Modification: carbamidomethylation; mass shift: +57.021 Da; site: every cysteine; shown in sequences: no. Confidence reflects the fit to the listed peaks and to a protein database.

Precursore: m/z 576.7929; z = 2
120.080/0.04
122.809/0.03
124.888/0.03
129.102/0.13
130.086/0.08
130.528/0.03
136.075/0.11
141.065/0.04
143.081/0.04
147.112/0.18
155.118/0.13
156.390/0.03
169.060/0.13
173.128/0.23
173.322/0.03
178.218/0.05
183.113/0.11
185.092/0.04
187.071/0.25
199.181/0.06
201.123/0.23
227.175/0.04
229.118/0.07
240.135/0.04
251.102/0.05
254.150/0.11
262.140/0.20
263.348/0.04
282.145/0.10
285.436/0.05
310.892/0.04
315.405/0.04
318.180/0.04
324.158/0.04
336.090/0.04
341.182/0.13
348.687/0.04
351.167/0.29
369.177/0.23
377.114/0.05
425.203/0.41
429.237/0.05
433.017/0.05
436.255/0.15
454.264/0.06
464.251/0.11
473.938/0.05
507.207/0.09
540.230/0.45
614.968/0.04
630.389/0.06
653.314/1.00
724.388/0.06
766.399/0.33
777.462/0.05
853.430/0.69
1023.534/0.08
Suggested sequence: EGLSILDYDK
Reliability: near certain, 99%
Elemental formula: C51H81N11O19; Bond coverage: 9 of 9; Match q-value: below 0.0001; Organism: Flavobacterium johnsoniae
Ions assigned: y1-18 (129.102), y1-17 (130.086), immonium Y (136.075), y1 (147.112), b2-18 (169.060), internal LS-28 (173.128), internal LS-18 (183.113), b2 (187.071), internal IL-28 (199.181), internal LS (201.123), internal IL (227.175), internal LD (229.118), y2 (262.140), b3-18 (282.145), b4-18 (369.177), y3 (425.203), internal SILD (429.237), internal LDYD (507.207), y4 (540.230), y5 (653.314), y6 (766.399), y7 (853.430), y9 (1023.534)

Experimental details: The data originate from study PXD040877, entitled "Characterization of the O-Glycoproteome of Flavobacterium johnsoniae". Taxon: Flavobacterium johnsoniae UW101. Sample conditions: strain: UW101; extract: SDS-PAGE gel bands, trypsin digest. The digestion used trypsin. The peptides were measured on Orbitrap Fusion Lumos.